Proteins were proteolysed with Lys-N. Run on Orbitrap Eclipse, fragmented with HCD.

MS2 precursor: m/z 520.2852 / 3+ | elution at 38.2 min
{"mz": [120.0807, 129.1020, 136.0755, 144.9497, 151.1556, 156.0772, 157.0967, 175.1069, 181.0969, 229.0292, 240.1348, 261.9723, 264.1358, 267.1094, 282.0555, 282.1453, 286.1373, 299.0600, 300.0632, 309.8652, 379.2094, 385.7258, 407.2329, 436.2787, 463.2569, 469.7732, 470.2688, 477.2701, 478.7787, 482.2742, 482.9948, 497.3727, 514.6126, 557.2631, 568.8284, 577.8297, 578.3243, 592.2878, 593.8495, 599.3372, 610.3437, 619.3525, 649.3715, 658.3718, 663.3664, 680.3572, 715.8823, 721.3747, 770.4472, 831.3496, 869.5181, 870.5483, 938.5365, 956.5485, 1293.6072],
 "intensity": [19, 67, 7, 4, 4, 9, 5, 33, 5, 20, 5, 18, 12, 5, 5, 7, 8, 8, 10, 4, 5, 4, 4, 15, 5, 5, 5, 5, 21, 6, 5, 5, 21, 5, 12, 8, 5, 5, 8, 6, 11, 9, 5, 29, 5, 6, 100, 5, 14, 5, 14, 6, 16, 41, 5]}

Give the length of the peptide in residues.
The peptide has 15 residues.

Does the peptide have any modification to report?
No modification to report.

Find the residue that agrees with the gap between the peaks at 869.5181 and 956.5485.
Taking the difference yields 87.0304, in agreement with serine (S), residue mass 87.0320.

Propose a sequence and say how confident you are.
1. KVIRSADVSPTTEGV - very strong

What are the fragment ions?
715.88 y14^2, 956.55 b9, 175.11 y2, 478.78 b9^2, 514.61 p-NH3^3, 938.54 b9-H2O, 770.45 b7, 869.52 b8, 568.83 b11-H2O^2, 619.35 b12-H2O^2, 286.14 y3-H2O, 577.83 b11^2, 157.10 y2-H2O, 721.37 b14^2, 469.77 b9-H2O^2, 470.27 b9-NH3^2, 385.73 b7^2

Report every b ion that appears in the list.
b7, b8, b9, b11 and b14.

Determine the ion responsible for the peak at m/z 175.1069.
Peak at m/z 175.1069, assigned y2: the last 2 residues (GV), charge 1+.

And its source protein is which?
Tripartite motif-containing protein 2 (TRIM2, Q9C040), residues 420 to 434.

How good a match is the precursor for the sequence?
Expected m/z 520.2860; deviation -1.6 ppm.